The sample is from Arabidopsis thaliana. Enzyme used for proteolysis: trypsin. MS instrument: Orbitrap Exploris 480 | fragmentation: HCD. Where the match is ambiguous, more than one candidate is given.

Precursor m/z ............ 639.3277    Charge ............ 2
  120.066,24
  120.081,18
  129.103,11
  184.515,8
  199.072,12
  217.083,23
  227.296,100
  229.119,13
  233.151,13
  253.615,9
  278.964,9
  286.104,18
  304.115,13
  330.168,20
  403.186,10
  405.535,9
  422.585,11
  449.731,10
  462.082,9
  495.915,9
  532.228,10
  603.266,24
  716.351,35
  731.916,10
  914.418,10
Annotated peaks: 120.066: y1 +T; 233.151: y2 +I; 304.115: b3 +SSE; 403.186: b4 +V; 532.228: b5 +E; 603.266: b6 +A; 716.351: b7 +L; 286.104: b3-H2O; 330.168: ISE internal
Proposed sequence: SSEVEALISEIT
P(correct): 99%
Alternatives: none close
Formula: C54H92N12O23
Monoisotopic mass: 1276.6398 Da
Cleavages seen: 7 of 11
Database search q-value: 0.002
Residues the ladder does not order: S1-E3, I8-E10